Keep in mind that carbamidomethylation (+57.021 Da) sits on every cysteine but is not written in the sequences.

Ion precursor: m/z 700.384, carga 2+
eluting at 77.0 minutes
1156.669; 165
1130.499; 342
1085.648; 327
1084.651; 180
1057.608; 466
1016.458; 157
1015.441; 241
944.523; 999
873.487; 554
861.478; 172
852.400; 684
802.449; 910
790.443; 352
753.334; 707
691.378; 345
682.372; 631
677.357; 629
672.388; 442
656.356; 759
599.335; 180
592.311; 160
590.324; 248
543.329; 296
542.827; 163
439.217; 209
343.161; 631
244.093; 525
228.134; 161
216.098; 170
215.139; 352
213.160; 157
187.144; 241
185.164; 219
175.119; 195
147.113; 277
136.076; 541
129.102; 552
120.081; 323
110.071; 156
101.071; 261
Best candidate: QDVIAAPISQMVK [firm]
Modifications: none | Formula: C61H106N16O19S | Theoretical neutral mass: 1398.7541 Da | Share of listed intensity explained: 50% | Cleavages seen: 7 of 12 | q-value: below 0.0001 | Measured neutral mass: 1398.753 Da
Marked peaks: 147.113 = y1, 592.311 = y5, 802.449 = y7, 873.487 = y8, 944.523 = y9, 1057.608 = y10, 1156.669 = y11, 244.093 = b2, 343.161 = b3, 129.102 = y1-H2O, 439.217 = b4-NH3, 677.357 = b7-H2O, 790.443 = b8-H2O, 101.071 = a1, 216.098 = a2, 691.378 = precursor-H2O^2+, 185.164 = int. VI-CO, 213.160 = int. VI

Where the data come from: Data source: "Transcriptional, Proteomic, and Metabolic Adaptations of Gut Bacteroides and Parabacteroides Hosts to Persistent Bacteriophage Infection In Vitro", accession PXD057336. Peptides were produced with trypsin as the protease. Acquisition: HCD on Orbitrap Exploris 480.